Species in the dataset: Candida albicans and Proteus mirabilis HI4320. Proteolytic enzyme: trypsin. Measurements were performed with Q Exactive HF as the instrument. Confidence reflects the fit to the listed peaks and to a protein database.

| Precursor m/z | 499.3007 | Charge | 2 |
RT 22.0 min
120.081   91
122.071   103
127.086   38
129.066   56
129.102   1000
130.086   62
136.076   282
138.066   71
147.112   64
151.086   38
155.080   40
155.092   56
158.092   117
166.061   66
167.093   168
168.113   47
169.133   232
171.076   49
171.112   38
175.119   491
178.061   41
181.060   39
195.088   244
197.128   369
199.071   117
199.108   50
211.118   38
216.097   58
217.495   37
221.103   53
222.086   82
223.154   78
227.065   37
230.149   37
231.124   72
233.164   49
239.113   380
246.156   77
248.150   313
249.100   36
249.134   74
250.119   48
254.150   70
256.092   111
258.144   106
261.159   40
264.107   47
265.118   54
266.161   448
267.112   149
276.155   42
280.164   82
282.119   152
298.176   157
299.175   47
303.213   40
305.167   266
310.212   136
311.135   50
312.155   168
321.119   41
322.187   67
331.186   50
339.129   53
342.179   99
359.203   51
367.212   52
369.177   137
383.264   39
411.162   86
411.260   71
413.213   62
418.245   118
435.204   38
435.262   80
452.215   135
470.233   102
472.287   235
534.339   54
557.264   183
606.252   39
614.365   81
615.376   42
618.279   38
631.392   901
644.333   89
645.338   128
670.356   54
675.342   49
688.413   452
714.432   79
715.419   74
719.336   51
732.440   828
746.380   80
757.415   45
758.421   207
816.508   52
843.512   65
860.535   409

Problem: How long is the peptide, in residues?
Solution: The peptide is 8 residues long.

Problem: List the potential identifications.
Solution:
  HKTPVIFR, firm, 99%

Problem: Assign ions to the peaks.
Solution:
- 120.081: immonium F
- 158.092: y1-NH3
- 175.119: y1
- 248.150: b2-H2O
- 249.134: b2-NH3
- 266.161: b2
- 280.164: TPV-H2O internal
- 298.176: TPV internal
- 310.212: PVI internal
- 322.187: y2
- 367.212: b3
- 411.260: TPVI internal
- 418.245: y3-NH3
- 534.339: y4
- 614.365: y5-NH3
- 631.392: y5
- 714.432: y6-H2O
- 715.419: y6-NH3
- 732.440: y6
- 843.512: y7-NH3
- 860.535: y7

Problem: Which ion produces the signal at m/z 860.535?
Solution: At m/z 860.535: y7, corresponding to the last 7 residues (KTPVIFR), charge 1+.

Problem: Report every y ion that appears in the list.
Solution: y1, y2, y4, y5, y6 and y7.

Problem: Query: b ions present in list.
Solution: b2 and b3.

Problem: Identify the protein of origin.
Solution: Isoleucine--tRNA ligase (ileS, B4F2T5, Proteus mirabilis), residues 408 to 415.